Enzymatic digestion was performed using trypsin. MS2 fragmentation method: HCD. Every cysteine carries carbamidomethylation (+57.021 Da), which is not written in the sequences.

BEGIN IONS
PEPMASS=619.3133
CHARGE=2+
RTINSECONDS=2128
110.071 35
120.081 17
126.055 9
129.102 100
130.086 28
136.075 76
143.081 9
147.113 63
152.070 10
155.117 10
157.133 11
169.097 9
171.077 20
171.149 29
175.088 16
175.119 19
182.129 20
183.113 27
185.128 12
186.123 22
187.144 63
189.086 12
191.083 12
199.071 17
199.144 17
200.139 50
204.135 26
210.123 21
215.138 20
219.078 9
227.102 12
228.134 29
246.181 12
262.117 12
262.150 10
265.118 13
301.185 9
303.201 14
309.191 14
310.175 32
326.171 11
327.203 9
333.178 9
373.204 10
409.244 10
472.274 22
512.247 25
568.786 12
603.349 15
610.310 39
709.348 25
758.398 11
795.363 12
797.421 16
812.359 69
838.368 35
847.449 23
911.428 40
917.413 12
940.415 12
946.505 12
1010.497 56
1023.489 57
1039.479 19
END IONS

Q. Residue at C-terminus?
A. Lysine, symbol K.

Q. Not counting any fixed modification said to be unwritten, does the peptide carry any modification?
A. No, there is none to report.

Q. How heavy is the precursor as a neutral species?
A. Take the m/z, subtract 1.00728, multiply what remains by 2, and you get 1236.612 Da.

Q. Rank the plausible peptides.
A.
1. TLGKGDWFGEK, very strong, 98%

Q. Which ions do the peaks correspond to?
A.
147.11	y1
333.18	y3
838.37	y7
1023.49	y9
512.25	y9²⁺
568.79	y10²⁺
215.14	b2
129.10	y1-H2O
130.09	y1-NH3
187.14	a2
610.31	precursor-H2O²⁺
120.08	imm F

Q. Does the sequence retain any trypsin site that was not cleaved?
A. Uncut after K4; total 1.